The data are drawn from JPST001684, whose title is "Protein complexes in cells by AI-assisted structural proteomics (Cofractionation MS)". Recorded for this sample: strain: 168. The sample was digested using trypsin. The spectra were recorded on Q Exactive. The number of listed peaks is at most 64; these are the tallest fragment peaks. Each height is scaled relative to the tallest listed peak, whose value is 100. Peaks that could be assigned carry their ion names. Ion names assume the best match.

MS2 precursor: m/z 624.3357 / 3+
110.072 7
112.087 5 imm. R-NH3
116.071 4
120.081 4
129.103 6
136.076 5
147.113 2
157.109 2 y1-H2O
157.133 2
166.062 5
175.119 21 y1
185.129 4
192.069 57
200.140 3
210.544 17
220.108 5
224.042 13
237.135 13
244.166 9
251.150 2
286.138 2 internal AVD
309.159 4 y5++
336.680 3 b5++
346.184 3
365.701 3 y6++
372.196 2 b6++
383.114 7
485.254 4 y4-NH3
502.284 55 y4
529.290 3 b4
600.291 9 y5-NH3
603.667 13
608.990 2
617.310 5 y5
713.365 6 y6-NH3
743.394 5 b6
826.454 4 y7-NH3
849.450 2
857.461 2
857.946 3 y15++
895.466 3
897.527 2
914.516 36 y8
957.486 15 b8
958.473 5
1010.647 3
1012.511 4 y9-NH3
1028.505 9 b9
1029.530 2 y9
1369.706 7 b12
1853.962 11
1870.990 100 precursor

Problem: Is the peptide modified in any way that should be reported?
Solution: Yes, as follows: methylation on E5.

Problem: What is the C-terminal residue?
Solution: The residue is arginine (R).

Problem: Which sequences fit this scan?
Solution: RMLQE(me)AVDALIDNGRR
Probability: 90%
Other possibilities: -

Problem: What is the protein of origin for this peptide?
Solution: DNA-directed RNA polymerase subunit beta' (rpoC, P37871), residues 286 to 301.

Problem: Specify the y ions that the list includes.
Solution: y1, y4, y5, y6, y8, y9 and y15.